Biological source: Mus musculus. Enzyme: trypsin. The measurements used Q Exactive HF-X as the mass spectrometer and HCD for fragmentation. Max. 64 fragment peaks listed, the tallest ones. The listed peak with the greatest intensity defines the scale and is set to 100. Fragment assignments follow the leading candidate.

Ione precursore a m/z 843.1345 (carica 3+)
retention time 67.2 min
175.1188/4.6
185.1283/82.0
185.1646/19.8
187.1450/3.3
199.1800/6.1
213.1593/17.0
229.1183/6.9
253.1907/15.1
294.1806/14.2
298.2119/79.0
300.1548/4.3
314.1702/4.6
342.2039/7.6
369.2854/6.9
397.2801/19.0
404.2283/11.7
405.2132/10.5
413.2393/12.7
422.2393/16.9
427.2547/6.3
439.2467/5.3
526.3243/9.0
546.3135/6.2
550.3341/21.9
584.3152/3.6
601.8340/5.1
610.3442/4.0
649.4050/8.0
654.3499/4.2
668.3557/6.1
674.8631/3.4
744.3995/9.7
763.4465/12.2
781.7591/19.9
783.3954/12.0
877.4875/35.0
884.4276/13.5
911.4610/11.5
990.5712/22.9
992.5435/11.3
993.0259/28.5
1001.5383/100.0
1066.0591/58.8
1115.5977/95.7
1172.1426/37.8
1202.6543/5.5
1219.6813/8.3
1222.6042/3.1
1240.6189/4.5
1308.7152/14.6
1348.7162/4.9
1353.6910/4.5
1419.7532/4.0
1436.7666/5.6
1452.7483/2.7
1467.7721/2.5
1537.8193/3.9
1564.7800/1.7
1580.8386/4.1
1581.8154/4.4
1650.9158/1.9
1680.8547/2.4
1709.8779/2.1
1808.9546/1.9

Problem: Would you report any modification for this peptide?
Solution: No, there is none to report.

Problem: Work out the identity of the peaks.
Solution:
y2: 294.18
y3: 422.24
y4: 550.33
y5: 649.41
y6: 763.45
y7: 877.49
y7++: 439.25
y8: 990.57
y9++: 546.31
y10: 1219.68
y10++: 610.34
y11: 1348.72
y11++: 674.86
y12: 1419.75
y17++: 1001.54
y18++: 1066.06
y19++: 1115.60
y20++: 1172.14
y20+++: 781.76
b2: 185.13
b3: 298.21
b4: 397.28
b5: 526.32
b12: 1308.72
b13: 1436.77
b14: 1537.82
b15: 1650.92
y3-H2O: 404.23
y3-NH3: 405.21
y10-NH3: 1202.65
y10-NH3++: 601.83
y17-NH3++: 993.03
a4: 369.29
int IV-CO: 185.16
int IV: 213.16
int VE: 229.12
int ELA: 314.17
int IVE: 342.20

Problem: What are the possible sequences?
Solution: ALIVEPSRELAEQTLNNVKQFK
Match confidence: high, 99%